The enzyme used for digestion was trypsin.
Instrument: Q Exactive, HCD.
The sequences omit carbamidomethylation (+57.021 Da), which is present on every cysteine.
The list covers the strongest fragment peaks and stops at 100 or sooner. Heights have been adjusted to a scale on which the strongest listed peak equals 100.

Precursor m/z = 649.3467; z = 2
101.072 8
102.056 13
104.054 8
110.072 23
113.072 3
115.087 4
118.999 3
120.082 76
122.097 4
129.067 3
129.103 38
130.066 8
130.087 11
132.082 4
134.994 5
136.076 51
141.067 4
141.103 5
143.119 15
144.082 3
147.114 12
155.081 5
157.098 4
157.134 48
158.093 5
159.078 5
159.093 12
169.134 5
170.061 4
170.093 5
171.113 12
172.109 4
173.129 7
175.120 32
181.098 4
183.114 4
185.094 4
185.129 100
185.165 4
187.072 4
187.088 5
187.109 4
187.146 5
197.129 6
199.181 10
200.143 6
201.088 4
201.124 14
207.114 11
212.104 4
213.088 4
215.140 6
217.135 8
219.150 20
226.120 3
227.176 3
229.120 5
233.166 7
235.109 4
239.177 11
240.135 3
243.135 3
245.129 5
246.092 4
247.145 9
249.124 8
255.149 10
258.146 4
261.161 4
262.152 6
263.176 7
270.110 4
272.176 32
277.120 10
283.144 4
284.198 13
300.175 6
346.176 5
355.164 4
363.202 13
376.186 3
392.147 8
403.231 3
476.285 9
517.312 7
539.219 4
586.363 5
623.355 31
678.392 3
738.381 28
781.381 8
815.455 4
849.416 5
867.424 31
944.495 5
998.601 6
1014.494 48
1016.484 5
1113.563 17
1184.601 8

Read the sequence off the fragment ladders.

A neutral mass of 1296.679 Da follows from the precursor at m/z 649.3467 with charge 2+.

y series from the C-terminal end, starting value H2O + H+ (19.018):
y1 175.120: +156.102 = R
y2 262.152: +87.032 = S
y3 363.202: +101.050 = T
y4 476.285: +113.083 = L/I
y5 623.355: +147.070 = F
y6 738.381: +115.026 = D
y7 867.424: +129.043 = E
y8 1014.494: +147.070 = F
y9 1113.563: +99.069 = V
y10 1184.601: +71.038 = A
From the last y ion to the intact peptide (MH+): 113.09 = L/I

From a start of one proton (1.007), the b ions read from the N-terminal end:
b2 185.129: +184.122 = maybe A + L/I; order not shown
b3 284.198: +99.069 = V

The peptide IAVFEDFITSR is the match, with a theoretical mass of 1296.671 Da. The ladders do not distinguish L from I.

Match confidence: confident
Peak identities: 102.056 = immonium E | 120.082 = immonium F | 143.119 = int(AV-CO) | 157.134 = a2 | 158.093 = y1-NH3 | 171.113 = int(AV) | 175.120 = y1 | 185.129 = b2 | 187.146 = int(IT-CO) | 197.129 = int(IT-H2O) | 215.140 = int(IT) | 219.150 = int(VF-CO) | 233.166 = int(FI-CO) | 247.145 = int(VF) | 249.124 = int(FE-CO) | 261.161 = int(FI) | 262.152 = y2 | 277.120 = int(FE) | 284.198 = b3 | 346.176 = y3-NH3 | 363.202 = y3 | 376.186 = int(VFE) | 392.147 = int(FED) | 476.285 = y4 | 539.219 = int(FEDF) | 623.355 = y5 | 738.381 = y6 | 849.416 = y7-H2O | 867.424 = y7 | 1014.494 = y8 | 1113.563 = y9 | 1184.601 = y10